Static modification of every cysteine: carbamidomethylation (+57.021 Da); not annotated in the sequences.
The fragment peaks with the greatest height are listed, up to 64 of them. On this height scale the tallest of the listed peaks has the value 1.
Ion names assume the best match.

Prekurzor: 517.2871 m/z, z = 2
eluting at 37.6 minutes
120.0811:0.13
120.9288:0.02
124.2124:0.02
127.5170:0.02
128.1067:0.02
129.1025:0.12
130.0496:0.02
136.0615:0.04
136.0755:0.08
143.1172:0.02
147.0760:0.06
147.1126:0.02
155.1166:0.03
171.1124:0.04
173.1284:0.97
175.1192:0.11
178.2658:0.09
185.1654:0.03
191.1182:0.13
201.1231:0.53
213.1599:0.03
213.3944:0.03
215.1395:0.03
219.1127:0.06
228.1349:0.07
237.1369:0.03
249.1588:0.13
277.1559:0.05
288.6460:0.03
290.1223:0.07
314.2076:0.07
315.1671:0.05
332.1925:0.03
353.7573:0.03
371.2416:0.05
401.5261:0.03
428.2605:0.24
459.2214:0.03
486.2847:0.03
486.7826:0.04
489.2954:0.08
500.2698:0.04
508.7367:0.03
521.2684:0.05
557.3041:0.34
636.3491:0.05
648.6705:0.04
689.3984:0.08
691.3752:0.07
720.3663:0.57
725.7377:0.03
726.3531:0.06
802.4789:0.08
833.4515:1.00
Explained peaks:
175.1192 y1 +R
371.2416 y3 +PV
428.2605 y4 +G
557.3041 y5 +E
720.3663 y6 +Y
833.4515 y7 +L
201.1231 b2 +TV
314.2076 b3 +L
173.1284 a2
185.1654 VL-CO internal
213.1599 VL internal
249.1588 LY-CO internal
277.1559 LY internal
136.0755 Y immonium
Putative peptide: TVLYEGPVR, near certain, 99%
Elemental formula: C47H76N12O14
Calculated monoisotopic mass: 1032.5604 Da
Error: -0.7 ppm
Matched intensity: 68%
Cleavages seen: 6 of 8
Species: Mus musculus
Measured neutral mass: 1032.560 Da
Residues whose order the peaks leave open: T1-V2, P7-V8

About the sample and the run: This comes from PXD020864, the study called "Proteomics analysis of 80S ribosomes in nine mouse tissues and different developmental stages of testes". The sample under study is from Mus musculus. Recorded for this sample: material: liver; time: adult; extract: 80S ribosome (monosome) proteins. Digest: trypsin. Fragmentation was carried out by HCD, with Orbitrap Fusion Lumos as the instrument.